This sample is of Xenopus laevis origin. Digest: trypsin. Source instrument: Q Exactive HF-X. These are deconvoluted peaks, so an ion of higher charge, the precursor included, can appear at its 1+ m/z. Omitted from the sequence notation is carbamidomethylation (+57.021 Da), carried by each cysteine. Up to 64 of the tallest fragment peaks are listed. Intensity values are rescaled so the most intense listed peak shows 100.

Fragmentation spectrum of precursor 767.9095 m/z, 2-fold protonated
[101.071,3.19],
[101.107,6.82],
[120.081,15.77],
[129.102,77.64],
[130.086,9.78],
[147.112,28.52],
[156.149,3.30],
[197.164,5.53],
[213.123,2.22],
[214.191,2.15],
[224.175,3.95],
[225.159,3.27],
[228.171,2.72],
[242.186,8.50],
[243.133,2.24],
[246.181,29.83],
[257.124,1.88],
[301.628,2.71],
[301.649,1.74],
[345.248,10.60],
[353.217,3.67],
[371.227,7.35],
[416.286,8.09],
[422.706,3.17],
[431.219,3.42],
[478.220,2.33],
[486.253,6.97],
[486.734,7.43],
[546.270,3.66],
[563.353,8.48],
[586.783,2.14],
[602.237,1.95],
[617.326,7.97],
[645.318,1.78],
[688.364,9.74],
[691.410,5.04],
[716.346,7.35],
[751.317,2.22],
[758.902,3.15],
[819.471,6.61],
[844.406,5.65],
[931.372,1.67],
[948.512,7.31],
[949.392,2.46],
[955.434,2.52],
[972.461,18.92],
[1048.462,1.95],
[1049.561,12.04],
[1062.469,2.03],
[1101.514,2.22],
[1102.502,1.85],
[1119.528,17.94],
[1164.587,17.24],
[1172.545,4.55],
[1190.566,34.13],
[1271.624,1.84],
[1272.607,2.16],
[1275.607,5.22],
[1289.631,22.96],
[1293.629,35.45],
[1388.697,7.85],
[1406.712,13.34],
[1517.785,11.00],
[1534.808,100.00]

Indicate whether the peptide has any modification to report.
No modifications to list.

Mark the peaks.
147.112 = y1 +K, 246.181 = y2 +V, 345.248 = y3 +V, 416.286 = y4 +A, 563.353 = y5 +F, 691.410 = y6 +Q, 819.471 = y7 +Q, 948.512 = y8 +E, 1049.561 = y9 +T, 1164.587 = y10 +D, 1293.629 = y11 +E, 1406.712 = y12 +L, 242.186 = b2 +KL, 371.227 = b3 +E, 486.253 = b4 +D, 716.346 = b6 +TE, 844.406 = b7 +Q, 422.706 = b7(2+), 972.461 = b8 +Q, 486.734 = b8(2+), 1119.528 = b9 +F, 1190.566 = b10 +A, 1289.631 = b11 +V, 645.318 = b11(2+), 1388.697 = b12 +V, 129.102 = y1-18, 130.086 = y1-17, 228.171 = y2-18, 1275.607 = y11-18, 224.175 = b2-18, 225.159 = b2-17, 353.217 = b3-18, 955.434 = b8-17, 478.220 = b8-17(2+), 1101.514 = b9-18, 1102.502 = b9-17, 1172.545 = b10-18, 586.783 = b10-18(2+), 1271.624 = b11-18, 1272.607 = b11-17, 101.107 = a1, 214.191 = a2, 758.902 = p-18(2+), 1534.808 = p, 243.133 = int(LE), 257.124 = int(QQ), 101.071 = immonium Q, 120.081 = immonium F

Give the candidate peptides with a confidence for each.
KLEDTEQQFAVVK (99%)

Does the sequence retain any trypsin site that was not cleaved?
missed=1; after K1.

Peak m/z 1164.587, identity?
m/z 1164.587: y10, the last 10 residues (DTEQQFAVVK), charge 1+.